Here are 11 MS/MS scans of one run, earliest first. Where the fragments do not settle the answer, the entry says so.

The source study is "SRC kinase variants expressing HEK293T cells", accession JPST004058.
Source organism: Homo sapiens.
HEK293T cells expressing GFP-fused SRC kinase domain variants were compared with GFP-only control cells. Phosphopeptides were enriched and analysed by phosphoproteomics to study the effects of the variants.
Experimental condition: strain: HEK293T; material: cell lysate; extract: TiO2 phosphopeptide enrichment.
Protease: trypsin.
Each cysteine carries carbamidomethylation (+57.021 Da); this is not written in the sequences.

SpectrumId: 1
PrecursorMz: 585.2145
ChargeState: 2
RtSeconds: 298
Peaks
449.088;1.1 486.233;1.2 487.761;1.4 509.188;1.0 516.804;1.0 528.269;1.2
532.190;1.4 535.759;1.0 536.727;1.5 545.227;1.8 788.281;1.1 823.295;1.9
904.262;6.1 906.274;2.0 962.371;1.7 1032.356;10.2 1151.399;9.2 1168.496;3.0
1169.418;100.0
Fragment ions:
| m/z | ion |
|---|---|
| 532.190 | y3 +NY(+79.97)R |
| 904.262 | y5 +Y(+79.97)E |
| 1032.356 | y6 +K |
| 509.188 | b3 +HKY(+79.97) |
| 1169.418 | prec |
Peptide matches:
* HKY(+79.97)ENY(+79.97)R (strong, 90%)
PTMs: phosphorylation on Y3 and phosphorylation on Y6
Chemical formula: C45H66N14O19P2
Organism: Homo sapiens

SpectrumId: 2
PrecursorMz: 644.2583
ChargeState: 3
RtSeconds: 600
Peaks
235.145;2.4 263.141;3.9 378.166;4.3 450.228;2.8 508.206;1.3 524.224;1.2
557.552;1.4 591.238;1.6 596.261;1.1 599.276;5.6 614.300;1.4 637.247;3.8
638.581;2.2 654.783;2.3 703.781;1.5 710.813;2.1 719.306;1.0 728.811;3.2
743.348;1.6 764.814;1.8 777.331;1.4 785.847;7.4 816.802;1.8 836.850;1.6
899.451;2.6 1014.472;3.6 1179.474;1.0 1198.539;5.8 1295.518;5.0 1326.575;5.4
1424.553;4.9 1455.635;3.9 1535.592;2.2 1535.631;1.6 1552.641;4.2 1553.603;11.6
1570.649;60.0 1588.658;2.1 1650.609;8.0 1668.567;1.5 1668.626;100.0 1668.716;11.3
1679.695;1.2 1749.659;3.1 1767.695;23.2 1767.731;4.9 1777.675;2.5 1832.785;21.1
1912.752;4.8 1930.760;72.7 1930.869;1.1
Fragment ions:
| m/z | ion |
|---|---|
| 596.261 | y4 |
| 1553.603 | y10 |
| 1668.626 | y11 +D |
| 1767.695 | y12 +V |
| 263.141 | b2 +YV |
| 378.166 | b3 +D |
| 1535.592 | y10-H2O |
| 1650.609 | y11-H2O |
| 1749.659 | y12-H2O |
| 235.145 | a2 |
| 638.581 | prec-NH3 3+ |
| 1930.760 | prec |
Peptide matches:
* YVDTY(+79.97)KY(+79.97)LEEEYR (moderate, 80%)
* YVDTYKY(+79.97)LEEEY(+79.97)R (very weak, 5%)
Organism: Homo sapiens

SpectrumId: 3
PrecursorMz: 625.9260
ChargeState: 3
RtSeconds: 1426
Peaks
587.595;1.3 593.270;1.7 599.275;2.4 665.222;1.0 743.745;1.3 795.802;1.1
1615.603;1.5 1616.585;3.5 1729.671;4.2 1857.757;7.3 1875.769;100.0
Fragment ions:
| m/z | ion |
|---|---|
| 665.222 | b9 2+ |
| 1616.585 | b12 +SSL |
| 1729.671 | b13 +L |
| 743.745 | b11-NH3 2+ |
| 593.270 | prec-H3PO4 3+ |
| 1875.769 | prec |
Peptide matches:
* DRENY(+79.97)DRGY(+79.97)SSLLK (weak, 50%)

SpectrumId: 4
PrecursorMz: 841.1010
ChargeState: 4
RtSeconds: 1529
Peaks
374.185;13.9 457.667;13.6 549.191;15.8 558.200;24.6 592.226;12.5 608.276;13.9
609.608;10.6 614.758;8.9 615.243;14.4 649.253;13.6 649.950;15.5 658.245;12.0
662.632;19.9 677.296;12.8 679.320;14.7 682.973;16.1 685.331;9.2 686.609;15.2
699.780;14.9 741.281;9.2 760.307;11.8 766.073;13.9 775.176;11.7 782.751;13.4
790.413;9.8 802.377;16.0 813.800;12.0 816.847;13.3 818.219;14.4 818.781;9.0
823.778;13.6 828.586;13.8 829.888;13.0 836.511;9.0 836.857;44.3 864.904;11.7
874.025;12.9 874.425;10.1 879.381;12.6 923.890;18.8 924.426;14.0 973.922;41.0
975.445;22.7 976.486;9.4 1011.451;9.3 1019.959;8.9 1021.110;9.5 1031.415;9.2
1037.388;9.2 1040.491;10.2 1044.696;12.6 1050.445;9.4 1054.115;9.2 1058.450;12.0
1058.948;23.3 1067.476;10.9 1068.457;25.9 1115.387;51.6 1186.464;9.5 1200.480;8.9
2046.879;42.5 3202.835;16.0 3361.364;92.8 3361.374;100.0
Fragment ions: no ion series assigned
Peptide matches: unidentified

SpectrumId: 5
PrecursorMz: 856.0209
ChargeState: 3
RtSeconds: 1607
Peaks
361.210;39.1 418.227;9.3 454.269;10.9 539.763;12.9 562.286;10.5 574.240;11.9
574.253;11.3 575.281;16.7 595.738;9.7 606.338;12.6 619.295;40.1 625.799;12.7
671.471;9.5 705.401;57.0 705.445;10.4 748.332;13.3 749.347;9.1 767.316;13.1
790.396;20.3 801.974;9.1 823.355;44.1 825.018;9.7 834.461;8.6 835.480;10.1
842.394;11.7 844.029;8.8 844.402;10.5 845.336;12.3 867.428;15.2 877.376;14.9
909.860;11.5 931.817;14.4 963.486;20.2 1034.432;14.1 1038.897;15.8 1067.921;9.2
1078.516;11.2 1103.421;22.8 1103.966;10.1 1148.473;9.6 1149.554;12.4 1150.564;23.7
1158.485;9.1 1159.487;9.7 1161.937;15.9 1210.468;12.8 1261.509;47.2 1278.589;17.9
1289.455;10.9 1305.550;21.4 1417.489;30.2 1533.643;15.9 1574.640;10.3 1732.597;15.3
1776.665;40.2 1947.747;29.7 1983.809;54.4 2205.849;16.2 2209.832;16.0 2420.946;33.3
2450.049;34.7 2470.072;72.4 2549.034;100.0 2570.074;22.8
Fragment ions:
| m/z | ion |
|---|---|
| 562.286 | y5 |
| 790.396 | y7 +EV |
| 574.240 | y9 2+ +NY(+79.97) |
| 1261.509 | y10 +N |
| 2209.832 | y18 |
| 454.269 | b4 |
| 1158.485 | b10 |
| 1305.550 | b11 +F |
| 1533.643 | b13 +NN |
| 767.316 | b13 2+ |
| 1776.665 | b14 +Y(+79.97) |
| 1210.468 | b20 2+ |
| 2420.946 | y20-NH3 |
| 823.355 | prec-H3PO4 3+ |
| 1159.487 | b10 iso1 |
Peptide matches:
* KLDPEEEDDSFNNY(+79.97)EVQSEAK (strong, 90%)
PTMs: phosphorylation on Y14
Chemical formula: C105H157N26O47P
Organism: Homo sapiens

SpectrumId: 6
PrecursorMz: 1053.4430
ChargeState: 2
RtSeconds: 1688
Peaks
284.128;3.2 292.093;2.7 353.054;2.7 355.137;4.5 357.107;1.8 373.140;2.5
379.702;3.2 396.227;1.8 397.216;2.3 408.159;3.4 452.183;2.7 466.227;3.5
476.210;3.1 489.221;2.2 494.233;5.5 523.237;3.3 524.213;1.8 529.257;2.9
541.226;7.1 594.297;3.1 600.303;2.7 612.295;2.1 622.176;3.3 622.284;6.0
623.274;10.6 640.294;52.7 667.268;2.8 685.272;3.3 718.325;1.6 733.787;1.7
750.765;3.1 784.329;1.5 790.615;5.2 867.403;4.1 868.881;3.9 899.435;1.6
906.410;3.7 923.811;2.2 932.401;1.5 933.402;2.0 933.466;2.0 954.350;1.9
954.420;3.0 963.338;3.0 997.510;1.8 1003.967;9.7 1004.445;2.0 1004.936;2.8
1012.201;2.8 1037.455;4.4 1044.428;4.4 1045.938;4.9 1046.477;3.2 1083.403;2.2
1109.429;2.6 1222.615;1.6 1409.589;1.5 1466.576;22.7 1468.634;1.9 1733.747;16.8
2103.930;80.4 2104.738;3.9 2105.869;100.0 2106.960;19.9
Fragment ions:
| m/z | ion |
|---|---|
| 954.350 | y8 |
| 685.272 | y12 2+ |
| 1466.576 | y13 +P |
| 733.787 | y13 2+ |
| 1733.747 | y16 +PAV |
| 373.140 | b3 +EDQ |
| 541.226 | b5 +PA |
| 640.294 | b6 +V |
| 452.183 | b4-H2O |
| 622.284 | b6-H2O |
| 623.274 | b6-NH3 |
| 612.295 | a6 |
| 1004.445 | prec-H3PO4 2+ |
| 1044.428 | prec-H2O 2+ |
| 2105.869 | prec |
| 396.227 | int(QPAV) |
Peptide matches:
* EDQPAVPGETQGDSY(+79.97)FTGK (moderate, 80%)
* EDQPAVPGETQGDSYFT(+79.97)GK (very weak, 5%)
Organism: Homo sapiens

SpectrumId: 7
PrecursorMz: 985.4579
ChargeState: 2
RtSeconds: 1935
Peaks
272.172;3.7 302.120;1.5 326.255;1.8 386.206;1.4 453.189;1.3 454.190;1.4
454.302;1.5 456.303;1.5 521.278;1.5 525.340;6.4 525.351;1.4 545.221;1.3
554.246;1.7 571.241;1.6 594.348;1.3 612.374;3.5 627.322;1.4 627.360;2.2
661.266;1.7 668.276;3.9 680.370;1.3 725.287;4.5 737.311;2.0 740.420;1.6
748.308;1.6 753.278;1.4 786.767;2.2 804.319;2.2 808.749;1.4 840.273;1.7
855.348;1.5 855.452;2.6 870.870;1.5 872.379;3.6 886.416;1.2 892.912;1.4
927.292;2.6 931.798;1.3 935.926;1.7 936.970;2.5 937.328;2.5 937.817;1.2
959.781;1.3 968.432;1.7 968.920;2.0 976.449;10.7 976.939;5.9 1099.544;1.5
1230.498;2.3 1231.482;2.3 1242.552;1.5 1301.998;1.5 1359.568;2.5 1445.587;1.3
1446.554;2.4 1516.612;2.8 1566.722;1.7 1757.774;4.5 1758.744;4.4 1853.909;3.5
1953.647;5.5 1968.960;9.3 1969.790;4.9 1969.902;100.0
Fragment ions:
| m/z | ion |
|---|---|
| 272.172 | y2 +PR |
| 453.189 | y3 +T(+79.97) |
| 668.276 | y5 +NT |
| 725.287 | y6 +G |
| 872.379 | y7 +F |
| 1230.498 | y10 +DEN |
| 1445.587 | y12 +SQ |
| 1516.612 | y13 +A |
| 1757.774 | y15 +LQ |
| 935.926 | y16 2+ +L |
| 454.302 | b4 |
| 525.340 | b5 +A |
| 612.374 | b6 +S |
| 740.420 | b7 +Q |
| 855.452 | b8 +D |
| 627.322 | y6-H3PO4 |
| 855.348 | y7-NH3 |
| 870.870 | y15-NH3 2+ |
| 976.449 | prec-H2O 2+ |
| 976.939 | prec-NH3 2+ |
| 1969.902 | prec |
Peptide matches:
* VLLQASQDENFGNTT(+79.97)PR (strong, 95%)
PTMs: phosphorylation on T15
Chemical formula: C80H129N24O32P
Organism: Homo sapiens

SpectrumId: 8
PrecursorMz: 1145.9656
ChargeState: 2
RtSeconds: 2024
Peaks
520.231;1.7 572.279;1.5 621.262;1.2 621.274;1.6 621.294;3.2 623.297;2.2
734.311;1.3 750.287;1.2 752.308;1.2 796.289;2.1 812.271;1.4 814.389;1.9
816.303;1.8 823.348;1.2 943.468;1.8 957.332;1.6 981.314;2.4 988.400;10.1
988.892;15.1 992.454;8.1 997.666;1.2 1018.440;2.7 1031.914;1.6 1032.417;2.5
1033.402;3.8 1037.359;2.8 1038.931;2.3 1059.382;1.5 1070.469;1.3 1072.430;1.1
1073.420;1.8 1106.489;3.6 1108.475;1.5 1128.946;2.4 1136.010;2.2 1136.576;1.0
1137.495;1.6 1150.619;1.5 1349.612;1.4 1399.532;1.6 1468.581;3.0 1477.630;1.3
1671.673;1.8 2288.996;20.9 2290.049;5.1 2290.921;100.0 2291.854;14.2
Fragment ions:
| m/z | ion |
|---|---|
| 520.231 | y4 |
| 621.274 | y5 +T |
| 752.308 | y6 +M |
| 823.348 | y7 +A |
| 1106.489 | y9 +PW |
| 1477.630 | y12 +QQD |
| 988.400 | y16 2+ |
| 1031.914 | y17 2+ +S |
| 1468.581 | b12 |
| 734.311 | y6-H2O |
| 796.289 | b7-H2O |
| 2290.921 | prec |
| 1032.417 | y17 2+ iso1 |
Peptide matches:
* VESPGTY(+79.97)QQDPWAMTDEEK (strong, 85%)
PTMs: phosphorylation on Y7
Chemical formula: C95H140N23O39PS
Organism: Homo sapiens

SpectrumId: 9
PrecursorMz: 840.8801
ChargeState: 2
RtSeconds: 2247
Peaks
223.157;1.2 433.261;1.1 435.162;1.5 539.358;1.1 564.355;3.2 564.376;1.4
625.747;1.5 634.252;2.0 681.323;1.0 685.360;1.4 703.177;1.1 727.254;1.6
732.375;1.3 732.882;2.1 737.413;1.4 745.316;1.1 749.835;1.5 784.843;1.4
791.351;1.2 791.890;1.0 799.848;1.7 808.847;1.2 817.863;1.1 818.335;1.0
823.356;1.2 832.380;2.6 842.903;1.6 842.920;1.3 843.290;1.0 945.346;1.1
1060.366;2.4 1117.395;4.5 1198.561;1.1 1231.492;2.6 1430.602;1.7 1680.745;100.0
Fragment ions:
| m/z | ion |
|---|---|
| 945.346 | y6 |
| 1060.366 | y7 +D |
| 1117.395 | y8 +G |
| 1430.602 | y11 +SLL |
| 564.355 | b5 |
| 433.261 | b4-H2O |
| 223.157 | a2 |
| 791.890 | prec-H3PO4 2+ |
| 1680.745 | prec |
Peptide matches:
* LHSLLGDY(+79.97)Y(+79.97)QAIK (strong, 90%)
PTMs: phosphorylation on Y8 and phosphorylation on Y9
Chemical formula: C71H111N17O26P2
Organism: Homo sapiens

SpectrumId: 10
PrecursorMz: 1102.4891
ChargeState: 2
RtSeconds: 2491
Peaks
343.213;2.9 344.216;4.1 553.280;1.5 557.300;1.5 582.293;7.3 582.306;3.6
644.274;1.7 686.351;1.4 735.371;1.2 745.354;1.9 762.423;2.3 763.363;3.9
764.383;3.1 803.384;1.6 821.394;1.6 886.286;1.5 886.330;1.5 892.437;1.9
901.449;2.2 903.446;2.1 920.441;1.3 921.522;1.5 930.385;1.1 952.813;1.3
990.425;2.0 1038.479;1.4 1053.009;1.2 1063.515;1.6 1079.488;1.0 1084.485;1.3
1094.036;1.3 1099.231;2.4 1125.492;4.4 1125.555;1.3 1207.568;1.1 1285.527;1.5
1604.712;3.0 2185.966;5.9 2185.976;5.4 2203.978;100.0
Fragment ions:
| m/z | ion |
|---|---|
| 343.213 | y3 +PAR |
| 557.300 | y5 +DV |
| 686.351 | y6 +E |
| 1125.492 | y9 +PVY(+79.97) |
| 1285.527 | y10 +C |
| 1604.712 | y13 +YGV |
| 763.363 | b6 |
| 1079.488 | b9 +GVC |
| 582.293 | b5-H2O |
| 745.354 | b6-H2O |
| 901.449 | b8-H2O |
| 735.371 | a6 |
| 2203.978 | prec |
Peptide matches:
* EPPLYYGVCPVY(+79.97)EDVPAR (strong, 90%)
PTMs: phosphorylation on Y12
Chemical formula: C98H143N22O32PS
Organism: Homo sapiens

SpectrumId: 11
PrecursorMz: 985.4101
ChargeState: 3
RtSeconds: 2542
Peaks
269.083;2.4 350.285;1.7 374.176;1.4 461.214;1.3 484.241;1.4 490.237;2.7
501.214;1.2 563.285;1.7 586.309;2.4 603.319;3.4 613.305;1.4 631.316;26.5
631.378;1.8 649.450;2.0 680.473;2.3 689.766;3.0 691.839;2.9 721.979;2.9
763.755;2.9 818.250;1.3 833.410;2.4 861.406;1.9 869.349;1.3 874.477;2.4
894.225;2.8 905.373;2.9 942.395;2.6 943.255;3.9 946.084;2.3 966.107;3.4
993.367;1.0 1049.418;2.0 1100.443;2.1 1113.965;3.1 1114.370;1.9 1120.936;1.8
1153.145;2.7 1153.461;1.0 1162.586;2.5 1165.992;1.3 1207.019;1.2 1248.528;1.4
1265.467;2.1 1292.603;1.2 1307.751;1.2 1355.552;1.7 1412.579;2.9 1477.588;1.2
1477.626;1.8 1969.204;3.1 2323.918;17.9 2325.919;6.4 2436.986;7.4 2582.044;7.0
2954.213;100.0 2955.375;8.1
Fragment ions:
| m/z | ion |
|---|---|
| 689.766 | y11 2+ |
| 1477.588 | y12 +V |
| 869.349 | y14 2+ +PY |
| 1049.418 | y17 2+ +MND |
| 2323.918 | y19 +PE |
| 2436.986 | y20 +L |
| 1355.552 | y23 2+ +ESG |
| 374.176 | b3 +MLE |
| 461.214 | b4 +S |
| 631.316 | b6 +GL |
| 1477.626 | b13 |
| 1153.461 | y19-H2O 2+ |
| 613.305 | b6-H2O |
| 603.319 | a6 |
| 2954.213 | prec |
Peptide matches:
* MLESGLPEMNDPYVLS(+79.97)PEDDDDHQK (moderate, 80%)
* MLESGLPEMNDPY(+79.97)VLSPEDDDDHQK (very weak, 5%)
Organism: Homo sapiens